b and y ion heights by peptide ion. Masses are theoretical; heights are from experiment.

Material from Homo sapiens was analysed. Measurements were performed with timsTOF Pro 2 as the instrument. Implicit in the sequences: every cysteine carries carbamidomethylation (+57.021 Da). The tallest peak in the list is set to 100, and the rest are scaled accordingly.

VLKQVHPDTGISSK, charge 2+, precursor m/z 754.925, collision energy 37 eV
BEGIN PEAKS
321.177(28) [y3]
469.313(100) [b4]
568.382(71) [b5]
592.330(51) [y6]
705.441(35) [b6]
804.410(60) [y8]
917.520(16) [b8]
941.469(46) [y9]
1018.568(12) [b9]
1040.537(58) [y10]
1168.596(45) [y11]
1188.674(33) [b11]
1275.706(28) [b12]
1296.691(55) [y12]
1409.775(56) [y13]
END PEAKS

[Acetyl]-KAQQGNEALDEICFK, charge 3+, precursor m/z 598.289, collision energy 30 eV
BEGIN PEAKS
335.169(35) [b6 2+]
370.208(35) [b3]
454.212(85) [y3]
555.289(87) [b5]
619.790(45) [y10 2+]
648.300(47) [y11 2+]
669.331(55) [b6]
696.339(100) [y5]
END PEAKS

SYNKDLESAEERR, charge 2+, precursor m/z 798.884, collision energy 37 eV
BEGIN PEAKS
251.103(45) [b2]
493.241(100) [b4]
589.305(61) [y4]
608.267(67) [b5]
660.342(16) [y5]
747.374(30) [y6]
989.501(72) [y8]
END PEAKS

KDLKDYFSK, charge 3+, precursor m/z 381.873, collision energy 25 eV
BEGIN PEAKS
234.145(89) [y2]
244.129(65) [b2]
357.213(95) [b3]
381.213(87) [y3]
485.308(19) [b4]
544.277(100) [y4]
659.304(82) [y5]
787.398(44) [y6]
END PEAKS

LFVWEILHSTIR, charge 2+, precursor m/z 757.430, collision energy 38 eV
BEGIN PEAKS
261.160(99) [b2]
288.203(17) [y2]
360.228(15) [b3]
389.251(65) [y3]
476.283(27) [y4]
546.307(27) [b4]
613.342(100) [y5]
675.350(18) [b5]
726.426(47) [y6]
788.434(20) [b6]
839.510(74) [y7]
901.518(22) [b7]
968.552(77) [y8]
1038.577(6) [b8]
1125.609(17) [b9]
1154.632(82) [y9]
1253.700(34) [y10]
1339.741(17) [b11]
END PEAKS

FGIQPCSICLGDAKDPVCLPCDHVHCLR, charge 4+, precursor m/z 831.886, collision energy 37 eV
BEGIN PEAKS
318.181(44) [b3]
411.214(24) [y6 2+]
446.240(43) [b4]
448.234(37) [y3]
585.293(40) [y4]
597.269(98) [y9 2+]
653.811(30) [y10 2+]
684.361(21) [y5]
790.355(20) [b7]
831.884(29) [b15 2+]
831.887(100) [y13 2+]
988.966(39) [y16 2+]
1009.960(22) [b18 2+]
1066.502(41) [b19 2+]
1074.990(9) [y18 2+]
1193.530(9) [y9]
1211.548(33) [y20 2+]
1306.614(9) [y10]
END PEAKS

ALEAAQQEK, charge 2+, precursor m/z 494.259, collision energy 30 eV
BEGIN PEAKS
276.155(33) [y2]
314.171(13) [b3]
385.208(28) [b4]
674.347(72) [y6]
803.389(100) [y7]
916.473(41) [y8]
END PEAKS

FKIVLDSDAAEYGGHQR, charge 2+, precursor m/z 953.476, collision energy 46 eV
BEGIN PEAKS
276.171(64) [b2]
303.178(10) [y2]
389.255(100) [b3]
440.236(62) [y3]
488.323(38) [b4]
497.258(68) [y4]
554.279(76) [y5]
601.407(30) [b5]
716.434(38) [b6]
717.343(34) [y6]
803.466(76) [b7]
846.385(45) [y7]
917.422(27) [y8]
918.493(62) [b8]
988.460(57) [y9]
989.530(29) [b9]
1060.567(29) [b10]
1103.486(21) [y10]
1189.610(11) [b11]
1190.518(71) [y11]
1305.545(96) [y12]
1352.673(26) [b12]
1418.630(57) [y13]
1466.716(11) [b14]
1517.698(45) [y14]
1603.775(11) [b15]
1630.782(10) [y15]
END PEAKS

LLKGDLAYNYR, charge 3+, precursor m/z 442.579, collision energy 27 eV
BEGIN PEAKS
227.175(35) [b2]
338.182(49) [y2]
452.225(49) [y3]
527.319(22) [b5]
550.280(22) [y9 2+]
615.289(100) [y4]
640.403(50) [b6]
686.326(22) [y5]
711.440(61) [b7]
END PEAKS

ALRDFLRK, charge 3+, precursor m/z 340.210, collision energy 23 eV
BEGIN PEAKS
417.751(100) [y6 2+]
456.257(68) [b4]
563.366(84) [y4]
603.325(81) [b5]
678.393(44) [y5]
END PEAKS

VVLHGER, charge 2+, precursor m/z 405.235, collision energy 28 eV
BEGIN PEAKS
304.162(26) [y2]
361.183(100) [y3]
498.242(59) [y4]
611.326(88) [y5]
710.394(33) [y6]
END PEAKS